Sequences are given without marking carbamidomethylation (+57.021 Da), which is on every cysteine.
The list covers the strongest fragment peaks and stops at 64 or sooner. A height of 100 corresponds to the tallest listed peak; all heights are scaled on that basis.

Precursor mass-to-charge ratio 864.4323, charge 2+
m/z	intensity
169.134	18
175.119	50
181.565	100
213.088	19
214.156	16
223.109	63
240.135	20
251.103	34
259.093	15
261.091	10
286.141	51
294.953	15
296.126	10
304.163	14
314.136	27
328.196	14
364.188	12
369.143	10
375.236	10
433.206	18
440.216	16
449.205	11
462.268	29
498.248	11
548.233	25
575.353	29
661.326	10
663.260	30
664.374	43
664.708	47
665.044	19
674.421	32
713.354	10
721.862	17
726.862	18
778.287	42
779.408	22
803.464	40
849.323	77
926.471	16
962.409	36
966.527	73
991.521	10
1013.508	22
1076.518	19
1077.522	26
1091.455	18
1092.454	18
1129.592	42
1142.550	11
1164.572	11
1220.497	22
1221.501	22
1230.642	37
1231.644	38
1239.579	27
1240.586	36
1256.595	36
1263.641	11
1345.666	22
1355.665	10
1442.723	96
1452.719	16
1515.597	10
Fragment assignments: 175.12: y1, 286.14: b2, 296.13: int. PDT-H2O, 314.14: int. PDT, 375.24: y3, 462.27: y4, 575.35: y5, 674.42: y6, 713.35: y12-NH3++, 721.86: y12++, 803.46: y7, 966.53: y8, 1129.59: y9, 1230.64: y10, 1231.64: y10 iso1, 1345.67: y11, 1442.72: y12
Peptide: K[Acetyl]DPDTYYEVISSIR (98%)
PTMs: acetylation on K1
Formula: C77H118N18O27
Theoretical neutral mass: 1726.8414 Da
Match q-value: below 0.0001
Protein match: Membrane-anchored lipid-binding protein LAM5 (LAM5, P43560)
Species: Saccharomyces cerevisiae
Observed mass: 1726.850 Da

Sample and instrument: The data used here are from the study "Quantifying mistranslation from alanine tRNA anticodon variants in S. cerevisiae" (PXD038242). The sample comes from Saccharomyces cerevisiae. Experimental condition: material: cells; medium: medium lacking leucine and uracil. The proteins underwent trypsin digestion. Measured on Orbitrap Eclipse (HCD).